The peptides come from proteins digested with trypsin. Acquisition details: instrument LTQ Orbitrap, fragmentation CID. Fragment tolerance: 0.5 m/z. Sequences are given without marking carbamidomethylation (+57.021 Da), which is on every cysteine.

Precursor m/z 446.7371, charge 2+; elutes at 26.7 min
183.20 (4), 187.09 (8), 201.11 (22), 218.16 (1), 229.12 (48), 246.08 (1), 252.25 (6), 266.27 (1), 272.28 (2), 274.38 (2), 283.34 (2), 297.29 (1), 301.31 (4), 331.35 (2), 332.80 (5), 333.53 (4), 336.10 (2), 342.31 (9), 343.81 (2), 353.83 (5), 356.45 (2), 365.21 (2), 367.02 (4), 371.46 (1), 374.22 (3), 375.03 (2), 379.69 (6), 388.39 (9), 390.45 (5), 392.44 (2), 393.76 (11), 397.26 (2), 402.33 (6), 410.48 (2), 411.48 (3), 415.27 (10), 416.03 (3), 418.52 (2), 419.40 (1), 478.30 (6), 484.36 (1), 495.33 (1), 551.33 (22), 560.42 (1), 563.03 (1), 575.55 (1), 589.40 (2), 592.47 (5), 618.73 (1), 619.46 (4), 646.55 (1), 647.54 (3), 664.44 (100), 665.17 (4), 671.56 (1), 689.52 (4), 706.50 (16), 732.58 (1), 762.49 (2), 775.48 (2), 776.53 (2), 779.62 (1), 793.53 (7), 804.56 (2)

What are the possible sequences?
VELLHNPA (0.99)

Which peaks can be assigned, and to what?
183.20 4 unknown
187.09 8 y2
201.11 22 a2
218.16 1 unknown
229.12 48 b2
246.08 1 unknown
252.25 6 unknown
266.27 1 unknown
272.28 2 unknown
274.38 2 unknown
283.34 2 unknown
297.29 1 unknown
301.31 4 y3
331.35 2 unknown
332.80 5 y6^2
333.53 4 unknown
336.10 2 unknown
342.31 9 b3
343.81 2 unknown
353.83 5 unknown
356.45 2 unknown
365.21 2 unknown
367.02 4 unknown
371.46 1 unknown
374.22 3 unknown
375.03 2 unknown
379.69 6 unknown
388.39 9 y7-H2O^2
390.45 5 unknown
392.44 2 unknown
393.76 11 unknown
397.26 2 unknown
402.33 6 unknown
410.48 2 unknown
411.48 3 unknown
415.27 10 unknown
416.03 3 unknown
418.52 2 unknown
419.40 1 unknown
478.30 6 unknown
484.36 1 unknown
495.33 1 unknown
551.33 22 y5
560.42 1 unknown
563.03 1 unknown
575.55 1 unknown
589.40 2 unknown
592.47 5 b5
618.73 1 unknown
619.46 4 unknown
646.55 1 unknown
647.54 3 y6-NH3
664.44 100 y6
665.17 4 unknown
671.56 1 unknown
689.52 4 b6-NH3
706.50 16 b6
732.58 1 unknown
762.49 2 unknown
775.48 2 unknown
776.53 2 unknown
779.62 1 unknown
793.53 7 y7
804.56 2 unknown